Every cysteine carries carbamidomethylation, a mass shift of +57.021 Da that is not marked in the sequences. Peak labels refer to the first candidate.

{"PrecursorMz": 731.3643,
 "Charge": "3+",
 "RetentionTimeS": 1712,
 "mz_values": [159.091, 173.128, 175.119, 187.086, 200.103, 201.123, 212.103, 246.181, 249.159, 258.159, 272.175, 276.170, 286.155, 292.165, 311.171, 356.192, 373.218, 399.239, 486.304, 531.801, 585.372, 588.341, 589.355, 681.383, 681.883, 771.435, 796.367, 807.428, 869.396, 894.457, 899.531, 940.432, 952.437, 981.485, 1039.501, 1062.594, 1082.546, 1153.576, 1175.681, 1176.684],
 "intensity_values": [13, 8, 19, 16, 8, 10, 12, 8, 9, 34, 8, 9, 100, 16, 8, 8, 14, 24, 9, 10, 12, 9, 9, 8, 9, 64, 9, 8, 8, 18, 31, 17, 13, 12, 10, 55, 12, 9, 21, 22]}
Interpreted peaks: 246.181 y2 +VK, 589.355 y5 +TEL, 807.428 y7 +M(+15.99)A, 894.457 y8 +S, 981.485 y9 +S, 1082.546 y10 +T, 1153.576 y11 +A, 276.170 b2 +FK, 869.396 b8, 940.432 b9 +A, 1039.501 b10 +V, 258.159 b2-H2O, 200.103 int GAA
Leading candidate: FKTFGCGAAVATSSM(+15.99)ATELVK
P(correct): 99%
Theoretical neutral mass: 2191.0653 Da | Error: +2.6 ppm | Matched intensity: 23% | Protein: Fe-S iron-sulfur cluster assembly protein, NifU family (nifU, C7GAZ6) | Position in protein: 54-74 | Organism: Roseburia intestinalis | Order not shown by the fragments: F1-K2, T3-A8, M15-A16, T17-L19, V20-K21
Further peaks fit a co-eluting peptide: VWIYKGEVLPTR, 2+, precursor 730.92. Ions: 175.119 y1, 286.155 b2, 373.218 y3, 399.239 b3, 486.304 y4, 585.372 y5, 771.435 y7, 899.531 y8, 1062.594 y9, 1175.681 y10

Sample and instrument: The sample was taken from Roseburia intestinalis L1-82. The study asks how the gut Firmicute Roseburia intestinalis degrades dietary β-mannans. Cultures grown on YCFA with glucose or acetylated galactoglucomannan (AcGGM) as sole carbon source were compared by label-free proteomics of gel-fractionated proteins. Sample conditions: strain: L1-82; genome: PRJNA30005; medium: YCFA with 0.5% glucose; time: mid-exponential phase. The proteins underwent trypsin digestion. Instrument and fragmentation method: Q Exactive, HCD.